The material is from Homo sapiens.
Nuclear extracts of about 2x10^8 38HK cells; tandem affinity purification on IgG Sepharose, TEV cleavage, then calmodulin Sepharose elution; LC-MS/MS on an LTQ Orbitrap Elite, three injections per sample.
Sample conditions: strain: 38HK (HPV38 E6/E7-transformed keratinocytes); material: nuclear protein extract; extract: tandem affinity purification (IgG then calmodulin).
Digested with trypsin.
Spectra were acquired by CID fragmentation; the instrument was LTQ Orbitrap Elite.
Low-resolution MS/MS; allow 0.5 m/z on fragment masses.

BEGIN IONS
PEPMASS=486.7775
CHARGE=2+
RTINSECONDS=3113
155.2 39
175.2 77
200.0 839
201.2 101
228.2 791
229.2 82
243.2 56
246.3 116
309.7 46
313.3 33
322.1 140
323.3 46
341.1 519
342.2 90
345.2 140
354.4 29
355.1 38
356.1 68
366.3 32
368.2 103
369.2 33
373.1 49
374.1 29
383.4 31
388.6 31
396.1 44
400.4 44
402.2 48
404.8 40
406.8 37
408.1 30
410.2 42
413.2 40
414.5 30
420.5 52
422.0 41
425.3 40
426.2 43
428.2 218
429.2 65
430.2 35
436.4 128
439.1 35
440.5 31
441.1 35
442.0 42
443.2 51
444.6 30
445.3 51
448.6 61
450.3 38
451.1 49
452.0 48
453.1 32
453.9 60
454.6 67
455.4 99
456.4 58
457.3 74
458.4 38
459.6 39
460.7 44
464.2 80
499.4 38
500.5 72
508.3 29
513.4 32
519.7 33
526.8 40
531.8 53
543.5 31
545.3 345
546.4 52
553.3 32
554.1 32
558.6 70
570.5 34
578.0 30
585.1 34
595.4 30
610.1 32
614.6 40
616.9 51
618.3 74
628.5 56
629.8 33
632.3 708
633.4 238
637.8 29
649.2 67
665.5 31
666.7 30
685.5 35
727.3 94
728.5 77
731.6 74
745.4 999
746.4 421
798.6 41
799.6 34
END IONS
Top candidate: [+57.0215]-GLLSAEVAR, leaning
Observed mass: 971.540 Da
Ion assignments:
  200.0 a2
  228.2 b2
  246.3 y2
  341.1 b3
  345.2 y3
  428.2 b4
  429.2 b4 iso1
  457.3 y4-NH3
  545.3 y5
  546.4 y5 iso1
  632.3 y6
  633.4 y6 iso1
  727.3 b7
  745.4 y7
  746.4 y7 iso1